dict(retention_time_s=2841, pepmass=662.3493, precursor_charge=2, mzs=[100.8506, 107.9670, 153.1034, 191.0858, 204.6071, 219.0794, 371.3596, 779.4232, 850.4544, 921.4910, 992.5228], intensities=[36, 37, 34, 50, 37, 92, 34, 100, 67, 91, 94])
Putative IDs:
1. SMIAAAGYQHIR(+6.02), probability 90%
Elemental formula: C51[13C]6H92N18O16S | Theoretical neutral mass: 1322.6861 Da | Precursor error: -1.5 ppm | Intensity explained: 73% | Source protein: Target of rapamycin complex subunit LST8 (MLST8, Q9BVC4)
Peak annotations: a2 (191.0858), b2 (219.0794), y6 (779.4232), y7 (850.4544), y8 (921.4910), y9 (992.5228)

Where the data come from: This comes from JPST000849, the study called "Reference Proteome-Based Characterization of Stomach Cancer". organism=Homo sapiens. Protein cleavage by trypsin. These are HCD spectra acquired on Q Exactive.